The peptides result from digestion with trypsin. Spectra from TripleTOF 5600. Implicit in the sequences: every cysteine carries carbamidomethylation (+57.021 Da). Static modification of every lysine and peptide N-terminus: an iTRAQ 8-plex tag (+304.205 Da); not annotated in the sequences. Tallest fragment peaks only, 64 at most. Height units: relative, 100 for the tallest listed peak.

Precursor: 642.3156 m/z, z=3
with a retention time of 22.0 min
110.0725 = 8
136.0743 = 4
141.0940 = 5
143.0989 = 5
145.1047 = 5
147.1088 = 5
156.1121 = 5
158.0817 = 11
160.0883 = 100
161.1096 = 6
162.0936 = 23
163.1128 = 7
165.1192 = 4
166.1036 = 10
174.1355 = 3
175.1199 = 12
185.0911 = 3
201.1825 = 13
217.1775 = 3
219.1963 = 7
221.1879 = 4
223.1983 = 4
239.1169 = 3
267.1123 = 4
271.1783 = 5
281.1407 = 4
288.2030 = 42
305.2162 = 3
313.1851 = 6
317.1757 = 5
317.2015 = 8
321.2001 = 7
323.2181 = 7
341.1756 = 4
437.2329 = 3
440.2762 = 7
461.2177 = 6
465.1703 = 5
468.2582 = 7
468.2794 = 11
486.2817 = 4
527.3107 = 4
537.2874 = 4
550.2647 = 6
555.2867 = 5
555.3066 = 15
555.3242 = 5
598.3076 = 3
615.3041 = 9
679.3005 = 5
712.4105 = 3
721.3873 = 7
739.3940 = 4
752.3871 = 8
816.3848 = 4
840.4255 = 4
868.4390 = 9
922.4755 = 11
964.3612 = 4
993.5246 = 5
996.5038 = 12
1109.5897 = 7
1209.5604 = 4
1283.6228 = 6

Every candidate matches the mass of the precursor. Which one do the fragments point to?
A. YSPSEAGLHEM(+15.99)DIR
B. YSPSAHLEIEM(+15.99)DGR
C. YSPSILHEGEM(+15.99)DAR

Answer: A

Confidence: secure, 99%
Marked peaks:
110.0725  imm H
136.0743  imm Y
175.1199  y1
271.1783  y2-NH3
288.2030  y2
305.2162  intact tag
440.2762  a1
468.2794  b1
527.3107  a2
537.2874  b2-H2O
550.2647  y4
555.3066  b2
679.3005  y5
721.3873  b4-H2O
739.3940  b4
868.4390  b5
922.4755  y8-CH4SO
996.5038  b7
1109.5897  b8